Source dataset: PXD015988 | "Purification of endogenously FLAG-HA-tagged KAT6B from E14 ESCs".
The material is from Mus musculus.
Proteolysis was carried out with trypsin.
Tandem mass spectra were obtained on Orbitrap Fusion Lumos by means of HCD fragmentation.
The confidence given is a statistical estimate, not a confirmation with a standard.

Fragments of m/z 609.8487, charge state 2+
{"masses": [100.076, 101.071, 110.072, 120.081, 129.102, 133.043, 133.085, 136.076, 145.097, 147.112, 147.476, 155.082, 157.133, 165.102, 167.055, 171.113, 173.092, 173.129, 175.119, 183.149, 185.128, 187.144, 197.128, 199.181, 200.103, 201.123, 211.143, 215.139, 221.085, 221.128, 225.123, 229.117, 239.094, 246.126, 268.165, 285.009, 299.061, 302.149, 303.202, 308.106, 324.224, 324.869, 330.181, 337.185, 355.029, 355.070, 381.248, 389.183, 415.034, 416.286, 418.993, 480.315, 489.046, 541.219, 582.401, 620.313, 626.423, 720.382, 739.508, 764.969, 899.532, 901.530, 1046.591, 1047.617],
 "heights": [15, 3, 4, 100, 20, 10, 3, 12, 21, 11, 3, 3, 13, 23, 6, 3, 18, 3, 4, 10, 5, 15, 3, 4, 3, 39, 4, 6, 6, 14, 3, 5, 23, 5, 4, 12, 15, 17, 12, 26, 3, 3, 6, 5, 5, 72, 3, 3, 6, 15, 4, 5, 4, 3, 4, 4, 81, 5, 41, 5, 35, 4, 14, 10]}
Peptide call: ATFC[Carbamidomethyl]LPILGVK 99%
Mods: carbamidomethylation on C4
Formula: C57H95N13O14S
Mass error: -1.1 ppm
Bond coverage: 7 of 10
Protein: Ribosome biogenesis protein NSA2 homolog (Nsa2, Q9CR47)
Location: 190-200
Measured neutral mass: 1217.683 Da
What each peak is: 147.112 = y1; 303.202 = y3; 416.286 = y4; 626.423 = y6; 739.508 = y7; 899.532 = y8; 173.092 = b2; 129.102 = y1-H2O; 155.082 = b2-H2O; 302.149 = b3-H2O; 145.097 = a2; 171.113 = int. LG; 183.149 = int. LP-CO; 211.143 = int. LP; 308.106 = int. FC[Carbamidomethyl]; 381.248 = int. PILG; 480.315 = int. PILGV; 120.081 = immonium F; 133.043 = immonium C(cam)